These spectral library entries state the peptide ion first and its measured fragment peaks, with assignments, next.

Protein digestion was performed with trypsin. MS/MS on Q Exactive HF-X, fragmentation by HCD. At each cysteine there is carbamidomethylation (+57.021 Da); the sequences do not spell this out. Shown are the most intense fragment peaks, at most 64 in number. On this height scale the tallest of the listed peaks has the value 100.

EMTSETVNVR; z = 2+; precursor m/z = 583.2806
{84.045, 22} [immonium E-H2O]
{84.081, 36}
{86.060, 11}
{86.097, 68}
{87.056, 42} [immonium N]
{88.040, 11}
{101.071, 21}
{102.055, 33} [a1+]
{104.053, 10} [immonium M]
{110.072, 27}
{120.081, 32}
{128.107, 24}
{129.066, 13}
{129.102, 67}
{130.086, 19}
{133.043, 10}
{136.076, 60}
{145.061, 12}
{147.113, 44}
{167.082, 23}
{171.077, 24}
{173.128, 57}
{175.119, 47} [y1+]
{183.113, 34}
{185.091, 27}
{189.087, 19}
{197.128, 12}
{201.124, 96}
{204.134, 13}
{215.139, 11}
{216.766, 19}
{216.792, 26}
{217.082, 11}
{229.118, 21}
{233.095, 34} [a2+]
{307.143, 19}
{314.674, 17}
{320.124, 10}
{324.154, 11}
{342.167, 25}
{388.229, 14} [y3+]
{453.233, 24} [y8++]
{487.305, 10} [y4+]
{508.238, 10}
{509.742, 12}
{554.343, 10}
{574.279, 10} [precursor-H2O++]
{588.347, 45} [y5+]
{623.269, 11}
{628.341, 100}
{646.349, 10}
{717.392, 32} [y6+]
{722.333, 12}
{791.406, 28}
{804.421, 38} [y7+]
{819.392, 10}
{837.365, 12}
{878.432, 19}
{904.457, 9}
{905.465, 65} [y8+]
{938.412, 19}
{939.467, 14}
{965.468, 61}
{1066.513, 11}
ID confidence: 99%

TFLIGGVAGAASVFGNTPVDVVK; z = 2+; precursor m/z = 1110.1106
{175.118, 30}
{185.545, 18}
{221.129, 51} [a2+]
{249.098, 19}
{249.122, 100} [b2+]
{304.978, 45}
{362.207, 74} [b3+]
{402.185, 20}
{402.243, 20}
{571.322, 22} [b6-H2O+]
{648.148, 21}
{656.394, 77} [y6+]
{695.946, 27}
{757.447, 28} [y7+]
{928.497, 34} [y9+]
{1075.557, 56} [y10+]
{1076.584, 34}
{1174.481, 22}
{1261.669, 51} [y12+]
{1275.559, 88}
{1332.713, 54} [y13+]
{1374.604, 55}
{1404.707, 24}
{1460.751, 59} [y15+]
{1531.790, 67} [y16+]
{1744.908, 53} [y19+]
ID confidence: 99%

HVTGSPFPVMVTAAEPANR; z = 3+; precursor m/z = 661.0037
{145.096, 6} [int(TA-CO)]
{147.112, 8}
{159.091, 6}
{169.133, 20} [int(PV-CO)]
{173.092, 8} [int(TA)]
{173.127, 6} [int(VT-CO)]
{175.119, 16} [y1+]
{183.112, 5} [int(VT-H2O)]
{197.127, 19} [int(PV)]
{199.071, 6}
{200.138, 12}
{201.122, 10} [int(VT)]
{203.121, 7}
{209.140, 11} [a2+]
{216.097, 6}
{221.128, 14}
{226.118, 10}
{228.134, 16}
{233.163, 8}
{237.134, 18} [b2+]
{240.133, 11} [int(VTG-H2O)]
{242.183, 7}
{245.126, 7} [int(PF)]
{254.148, 6}
{258.143, 6} [int(VTG)]
{261.160, 8}
{276.147, 11}
{290.148, 13} [b6++]
{305.003, 10}
{305.084, 6}
{314.152, 9}
{328.168, 11} [int(PVM)]
{363.680, 9} [b7++]
{389.184, 7}
{412.208, 53} [b8++]
{440.224, 18} [y4-NH3+]
{447.742, 9}
{457.249, 80} [y4+]
{461.741, 20} [b9++]
{464.226, 11} [b5-H2O+]
{482.232, 20} [b5+]
{510.275, 7}
{527.258, 8} [b10++]
{527.763, 10} [b10++ iso1]
{586.296, 25} [y5+]
{643.331, 14}
{657.330, 54} [y6+]
{682.329, 6}
{695.824, 6}
{698.359, 8} [b14++]
{708.345, 8} [b7-H2O+]
{726.355, 100} [b7+]
{728.366, 51} [y7+]
{790.407, 8}
{818.396, 7}
{829.415, 75} [y8+]
{831.337, 9}
{894.479, 9} [a9+]
{922.475, 43} [b9+]
{927.450, 9}
{928.479, 30} [y9+]
{958.942, 28}
{1053.506, 21} [b10+]
{1059.519, 26} [y10+]
ID confidence: 99%

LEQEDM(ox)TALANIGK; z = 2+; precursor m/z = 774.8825
{110.071, 24}
{112.087, 16}
{120.080, 13}
{127.086, 9}
{129.102, 31} [y1-H2O+]
{136.075, 28}
{147.112, 25} [y1+]
{175.119, 51}
{183.112, 12}
{185.164, 9}
{197.128, 9}
{199.181, 100}
{201.123, 15}
{204.133, 36} [y2+]
{215.138, 24} [a2+]
{216.169, 33}
{216.196, 22}
{227.175, 29}
{229.116, 15}
{230.079, 9}
{240.097, 9}
{241.081, 11}
{243.134, 21} [b2+]
{244.091, 12}
{258.107, 11}
{258.142, 8}
{259.092, 11}
{304.989, 8}
{343.160, 12}
{359.120, 12}
{431.261, 12} [y4+]
{444.209, 9}
{457.243, 9}
{464.187, 8}
{472.205, 26}
{488.283, 18}
{489.288, 44}
{490.141, 8}
{496.235, 8}
{502.297, 22} [y5+]
{562.302, 20}
{568.264, 11}
{587.233, 10}
{615.379, 16} [y6+]
{644.809, 16} [y12-H2O++]
{686.426, 9}
{723.735, 9}
{732.243, 9}
{732.755, 11}
{755.416, 14}
{757.378, 9}
{761.754, 13}
{787.471, 12} [y8+]
{788.772, 10}
{842.362, 10}
{870.442, 8}
{927.371, 19}
{935.488, 8}
{941.364, 8}
{1010.356, 11}
{1033.491, 8}
{1134.544, 14}
{1178.562, 8} [y11+]
{1262.172, 9}
ID confidence: 99%

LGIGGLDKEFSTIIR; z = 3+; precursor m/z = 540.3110
{120.081, 74} [immonium F]
{129.102, 34}
{130.065, 7}
{130.086, 6}
{136.076, 20}
{143.118, 24} [a2+]
{147.113, 14}
{157.133, 25}
{166.086, 28}
{169.134, 8}
{171.113, 30} [b2+]
{173.129, 7}
{175.118, 27} [y1+]
{183.150, 6}
{185.128, 20}
{185.165, 6}
{187.144, 7} [int(TI-CO)]
{197.129, 13} [int(TI-H2O)]
{215.139, 47} [int(TI)]
{216.098, 11}
{225.122, 6}
{226.119, 9}
{228.135, 10} [int(GIG)]
{233.164, 6}
{243.133, 23}
{244.130, 12} [int(DK)]
{258.144, 6} [int(KE)]
{271.178, 8} [y2-NH3+]
{276.154, 9}
{285.157, 6} [int(GIGG)]
{288.203, 9} [y2+]
{297.127, 18}
{304.991, 11}
{314.170, 14}
{327.202, 6}
{338.207, 9}
{343.160, 10} [int(GGLD)]
{385.209, 8}
{423.223, 19}
{456.245, 7}
{497.286, 12} [y8++]
{498.291, 13}
{502.334, 12} [y4+]
{522.005, 11}
{554.799, 7} [y9++]
{569.320, 6}
{589.364, 21} [y5+]
{593.329, 42}
{600.298, 6}
{611.346, 8} [y10++]
{639.854, 16} [y11++]
{659.359, 12} [y12-H2O++]
{668.365, 100} [y12++]
{694.697, 6}
{724.369, 40}
{724.903, 18} [y13++]
{725.384, 17}
{736.432, 35} [y6+]
{753.420, 62} [y14++]
{837.454, 21}
{838.446, 6}
{865.474, 37} [y7+]
{993.569, 14} [y8+]
{1108.595, 13} [y9+]
ID confidence: 99%